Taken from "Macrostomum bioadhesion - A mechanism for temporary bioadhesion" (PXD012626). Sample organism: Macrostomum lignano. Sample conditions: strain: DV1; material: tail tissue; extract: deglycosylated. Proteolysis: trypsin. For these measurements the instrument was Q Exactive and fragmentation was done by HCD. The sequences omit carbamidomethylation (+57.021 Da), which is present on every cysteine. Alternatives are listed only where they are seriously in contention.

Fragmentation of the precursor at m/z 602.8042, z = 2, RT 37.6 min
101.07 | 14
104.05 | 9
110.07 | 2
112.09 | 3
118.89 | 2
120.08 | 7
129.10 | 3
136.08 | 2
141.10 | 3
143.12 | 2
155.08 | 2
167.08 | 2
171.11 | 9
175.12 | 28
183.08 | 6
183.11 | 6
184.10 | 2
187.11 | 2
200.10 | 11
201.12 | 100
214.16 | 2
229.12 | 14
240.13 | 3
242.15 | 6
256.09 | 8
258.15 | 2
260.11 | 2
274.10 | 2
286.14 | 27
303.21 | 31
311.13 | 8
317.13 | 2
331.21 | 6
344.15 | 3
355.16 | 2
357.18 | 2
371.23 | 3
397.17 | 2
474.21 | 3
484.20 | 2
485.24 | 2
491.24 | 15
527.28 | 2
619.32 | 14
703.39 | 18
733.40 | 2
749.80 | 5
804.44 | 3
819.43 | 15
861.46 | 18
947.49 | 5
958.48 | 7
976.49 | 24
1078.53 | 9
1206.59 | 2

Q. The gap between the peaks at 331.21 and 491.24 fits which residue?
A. Gap of 160.03 observed, consistent with residue mass 160.03 for cysteine (C) with carbamidomethylation.

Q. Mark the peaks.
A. 175.12 y1; 331.21 y3; 491.24 y4; 703.39 y6; 804.44 y7; 861.46 y8; 976.49 y9; 229.12 b2; 344.15 b3; 474.21 y4-NH3; 958.48 y9-H2O; 484.20 b5-H2O; 201.12 a2; 240.13 int. GTV-H2O; 256.09 int. DGT-H2O; 258.15 int. GTV; 274.10 int. DGT; 317.13 int. CGV; 371.23 int. GTVI; 112.09 immonium R-NH3

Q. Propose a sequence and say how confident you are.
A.
1) DLDGTVICGVR (0.99)
Likely interfering peptide: LGDLQAQMQSLSNDKR [z=3] - 171.11 b2; 286.14 b3; 303.21 y2; 527.28 b5; 619.32 y5; 819.43 y7; 947.49 y8; 1078.53 y9; 1206.59 y10